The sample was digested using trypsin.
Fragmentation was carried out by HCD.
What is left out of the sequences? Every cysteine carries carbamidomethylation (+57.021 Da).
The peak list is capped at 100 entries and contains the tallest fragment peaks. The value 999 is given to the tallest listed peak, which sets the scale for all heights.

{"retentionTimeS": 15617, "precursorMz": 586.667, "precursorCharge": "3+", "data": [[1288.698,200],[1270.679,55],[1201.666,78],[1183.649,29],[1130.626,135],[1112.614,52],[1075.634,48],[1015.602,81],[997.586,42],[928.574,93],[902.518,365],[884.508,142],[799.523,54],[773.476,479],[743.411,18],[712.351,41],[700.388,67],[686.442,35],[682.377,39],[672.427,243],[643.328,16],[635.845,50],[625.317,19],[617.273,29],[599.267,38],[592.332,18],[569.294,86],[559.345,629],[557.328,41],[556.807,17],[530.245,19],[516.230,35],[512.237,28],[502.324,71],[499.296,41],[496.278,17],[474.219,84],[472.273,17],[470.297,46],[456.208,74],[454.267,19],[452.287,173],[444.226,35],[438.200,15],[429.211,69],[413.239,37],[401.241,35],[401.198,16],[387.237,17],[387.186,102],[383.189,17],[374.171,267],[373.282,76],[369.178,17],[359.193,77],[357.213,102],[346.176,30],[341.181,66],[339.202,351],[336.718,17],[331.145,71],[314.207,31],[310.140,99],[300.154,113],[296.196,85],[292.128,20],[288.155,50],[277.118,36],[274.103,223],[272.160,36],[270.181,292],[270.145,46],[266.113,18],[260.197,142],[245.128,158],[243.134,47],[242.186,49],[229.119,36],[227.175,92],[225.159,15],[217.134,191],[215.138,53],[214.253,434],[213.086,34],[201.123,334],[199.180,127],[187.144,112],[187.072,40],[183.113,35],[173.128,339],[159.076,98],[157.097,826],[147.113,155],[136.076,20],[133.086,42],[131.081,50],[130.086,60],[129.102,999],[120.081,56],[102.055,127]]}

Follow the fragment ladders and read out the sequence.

For the precursor at m/z 586.667 in charge state 3+, the neutral mass is 1756.979 Da.

y ions, from the C-terminus, starting at water plus a proton (19.018):
y1 147.113: +128.095 = K
y2 260.197: +113.084 = L/I
y3 373.282: +113.085 = L/I
y4 502.324: +129.042 = E
y5 559.345: +57.021 = G
y6 672.427: +113.082 = L/I
y7 773.476: +101.049 = T
y8 902.518: +129.042 = E
y9 1015.602: +113.084 = L/I
y10 1130.626: +115.024 = D
y11 1201.666: +71.040 = A
y12 1288.698: +87.032 = S
Last y -> MH+ (whole peptide): 469.29 = residues left unassigned

b ladder, starting at 1.007 for a proton, read from the N-terminus:
b? 157.097: +156.090 = a gap that could be R, or G + V
b? 270.181: +113.084 = L/I
b? 357.213: +87.032 = S
b? 470.297: +113.084 = L/I
b? 557.328: +87.031 = S

These steps get as far as (156.090 Da)LSLSADLETLGELLK, leaving the gaps open. L is written for L/I.

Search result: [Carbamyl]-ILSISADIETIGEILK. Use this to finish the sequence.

156.090 Da is [Carbamyl]-I, whose residues add up to 156.090.
The peptide's calculated mass is 1756.982 Da.

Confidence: 99%
Peak labels: 147.113 = y1 +K; 260.197 = y2 +L; 373.282 = y3 +I; 187.144 = y3^2; 502.324 = y4 +E; 559.345 = y5 +G; 672.427 = y6 +I; 336.718 = y6^2; 773.476 = y7 +T; 387.237 = y7^2; 902.518 = y8 +E; 1015.602 = y9 +I; 1130.626 = y10 +D; 1201.666 = y11 +A; 1288.698 = y12 +S; 157.097 = b1 +[Carbamyl]-I; 270.181 = b2 +L; 357.213 = b3 +S; 470.297 = b4 +I; 557.328 = b5 +S; 130.086 = y1-NH3; 884.508 = y8-H2O; 997.586 = y9-H2O; 499.296 = y9-H2O^2; 1112.614 = y10-H2O; 1183.649 = y11-H2O; 592.332 = y11-H2O^2; 1270.679 = y12-H2O; 635.845 = y12-H2O^2; 339.202 = b3-H2O; 452.287 = b4-H2O; 129.102 = a1; 242.186 = a2; 131.081 = internal-SA-CO; 159.076 = internal-SA; 173.128 = internal-LS-CO; 183.113 = internal-LS-H2O; 187.072 = internal-AD; 199.180 = internal-IL-CO; 201.123 = internal-LS; 215.138 = internal-TI; 227.175 = internal-IL; 229.119 = internal-DI; 243.134 = internal-IE; 270.145 = internal-SIS-H2O; 272.160 = internal-ISA; 274.103 = internal-SAD; 288.155 = internal-SIS; 296.196 = internal-LSI-H2O; 300.154 = internal-ADI; 314.207 = internal-LSI; 359.193 = internal-SISA; 387.186 = internal-ISAD; 401.241 = internal-LSIS; 413.239 = internal-IGEI; 102.055 = imm. E